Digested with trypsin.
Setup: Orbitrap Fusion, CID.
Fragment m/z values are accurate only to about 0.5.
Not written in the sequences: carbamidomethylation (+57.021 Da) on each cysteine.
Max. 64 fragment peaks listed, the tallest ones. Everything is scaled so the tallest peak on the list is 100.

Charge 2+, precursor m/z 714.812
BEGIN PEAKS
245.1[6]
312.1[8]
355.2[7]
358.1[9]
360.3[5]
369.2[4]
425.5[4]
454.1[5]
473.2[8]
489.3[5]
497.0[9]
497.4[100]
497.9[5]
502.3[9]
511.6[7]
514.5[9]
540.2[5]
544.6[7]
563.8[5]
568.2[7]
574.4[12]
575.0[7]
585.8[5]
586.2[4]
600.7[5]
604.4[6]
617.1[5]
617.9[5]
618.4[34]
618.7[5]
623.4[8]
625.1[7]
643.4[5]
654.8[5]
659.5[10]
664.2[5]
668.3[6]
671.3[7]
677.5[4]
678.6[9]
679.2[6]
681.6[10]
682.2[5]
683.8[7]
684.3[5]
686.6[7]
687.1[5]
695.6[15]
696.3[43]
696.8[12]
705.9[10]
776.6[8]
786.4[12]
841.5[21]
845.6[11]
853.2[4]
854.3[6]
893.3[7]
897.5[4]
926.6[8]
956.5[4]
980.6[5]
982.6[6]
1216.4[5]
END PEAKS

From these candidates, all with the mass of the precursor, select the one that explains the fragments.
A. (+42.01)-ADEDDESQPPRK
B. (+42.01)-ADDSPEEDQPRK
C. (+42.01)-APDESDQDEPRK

Candidate A, (+42.01)-ADEDDESQPPRK. Matched b and y ions per candidate: 7 for A, 3 for B and 0 for C.

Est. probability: 0.98
Assigned peaks: 358.1 b3; 473.2 b4; 497.4 y4; 705.9 precursor-H2O(2+); 786.4 b7-H2O; 841.5 y7; 956.5 y8